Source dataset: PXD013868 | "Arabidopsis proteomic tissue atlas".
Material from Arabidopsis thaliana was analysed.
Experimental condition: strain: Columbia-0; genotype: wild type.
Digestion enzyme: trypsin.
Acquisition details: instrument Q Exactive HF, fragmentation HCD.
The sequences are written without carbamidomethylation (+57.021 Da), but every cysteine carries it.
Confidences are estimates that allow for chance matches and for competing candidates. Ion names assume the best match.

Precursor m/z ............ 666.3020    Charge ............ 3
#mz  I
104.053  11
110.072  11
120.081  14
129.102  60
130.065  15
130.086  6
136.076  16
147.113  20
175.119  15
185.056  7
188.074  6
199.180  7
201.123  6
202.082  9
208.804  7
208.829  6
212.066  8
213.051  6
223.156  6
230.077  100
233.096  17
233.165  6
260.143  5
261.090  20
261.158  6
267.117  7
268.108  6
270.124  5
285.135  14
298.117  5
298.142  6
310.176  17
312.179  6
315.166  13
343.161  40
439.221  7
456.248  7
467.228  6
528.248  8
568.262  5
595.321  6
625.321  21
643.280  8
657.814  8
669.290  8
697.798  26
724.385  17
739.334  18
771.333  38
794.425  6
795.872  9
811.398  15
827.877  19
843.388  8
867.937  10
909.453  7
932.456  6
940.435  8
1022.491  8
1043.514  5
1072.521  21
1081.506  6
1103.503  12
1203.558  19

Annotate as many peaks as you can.
y1 at 175.119, y3 at 467.228, y4 at 595.321, y6 at 811.398, y7 at 940.435, y8 at 1103.503, y10++ at 669.290, y11++ at 697.798, y12++ at 771.333, y13++ at 827.877, b2 at 230.077, b3 at 343.161, b4 at 456.248, y12-CH4SO++ at 739.334, y13-CH4SO++ at 795.872, b2-H2O at 212.066, b2-NH3 at 213.051, b4-NH3 at 439.221, a2 at 202.082, a3 at 315.166, internal LF-CO at 233.165, internal LF at 261.158, immonium M at 104.053, immonium F at 120.081, immonium Y at 136.076

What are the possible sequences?
DNILFGSM(+15.99)YESEKYER, probability 99%

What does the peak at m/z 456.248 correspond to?
The signal at m/z 456.248 is annotated b4: the first 4 residues (DNIL), charge 1+.

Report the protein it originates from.
ABC transporter C family member 9 (ABCC9, Q9M1C7), residues 711 to 726 (other genes whose proteins hold it: 4).

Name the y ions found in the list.
y1, y3, y4, y6, y7, y8, y10, y11, y12 and y13.